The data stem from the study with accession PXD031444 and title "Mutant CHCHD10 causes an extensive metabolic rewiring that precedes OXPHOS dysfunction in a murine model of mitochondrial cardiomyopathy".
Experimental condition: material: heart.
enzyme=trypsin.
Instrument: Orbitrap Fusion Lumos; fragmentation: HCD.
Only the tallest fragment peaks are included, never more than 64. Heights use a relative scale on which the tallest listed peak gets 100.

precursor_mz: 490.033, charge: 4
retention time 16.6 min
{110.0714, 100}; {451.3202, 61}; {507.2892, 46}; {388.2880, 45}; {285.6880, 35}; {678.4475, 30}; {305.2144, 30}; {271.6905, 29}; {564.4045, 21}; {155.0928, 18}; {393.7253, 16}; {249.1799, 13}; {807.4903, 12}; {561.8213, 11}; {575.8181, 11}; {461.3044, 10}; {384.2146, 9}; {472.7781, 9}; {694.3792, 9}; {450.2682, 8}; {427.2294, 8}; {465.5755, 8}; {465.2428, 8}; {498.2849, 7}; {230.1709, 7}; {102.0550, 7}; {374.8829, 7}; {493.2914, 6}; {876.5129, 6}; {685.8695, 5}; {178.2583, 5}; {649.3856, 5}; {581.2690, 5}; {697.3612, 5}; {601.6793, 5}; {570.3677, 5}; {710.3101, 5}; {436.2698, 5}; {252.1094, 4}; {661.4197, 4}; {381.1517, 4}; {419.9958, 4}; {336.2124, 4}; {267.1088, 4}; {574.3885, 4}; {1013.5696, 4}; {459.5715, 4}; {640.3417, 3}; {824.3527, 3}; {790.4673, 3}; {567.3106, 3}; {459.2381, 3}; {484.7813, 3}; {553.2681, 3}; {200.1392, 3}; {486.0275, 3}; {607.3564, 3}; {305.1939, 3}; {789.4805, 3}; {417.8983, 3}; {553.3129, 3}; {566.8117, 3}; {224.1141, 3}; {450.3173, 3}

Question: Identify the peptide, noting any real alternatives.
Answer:
1. HK(tmtpro)TDLNHENLK(tmtpro) [near certain, 99%]

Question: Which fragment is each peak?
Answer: {"immonium E": 102.0550, "immonium H": 110.0714, "internal NH-28": 224.1141, "internal NH": 252.1094, "internal HE": 267.1088, "b2^2": 285.6880, "whole tag": 305.2144, "b3^2": 336.2124, "internal NHE": 381.1517, "b7^3": 384.2146, "b4^2": 393.7253, "b8^3": 427.2294, "b5^2": 450.2682, "y1": 451.3202, "b9^3": 465.2428, "b9^3+i": 465.5755, "y5^2": 472.7781, "b6-18^2": 498.2849, "b6^2": 507.2892, "y2": 564.4045, "b7-18^2": 566.8117, "b7-17^2": 567.3106, "b2": 570.3677, "b7^2": 575.8181, "y10^3": 607.3564, "b8^2": 640.3417, "internal K(tmtpro)TD": 649.3856, "y3-17": 661.4197, "y3": 678.4475, "y9-17^2": 685.8695, "y9^2": 694.3792, "b9^2": 697.3612, "y4-18": 789.4805, "y4-17": 790.4673, "y4": 807.4903, "b6": 1013.5696}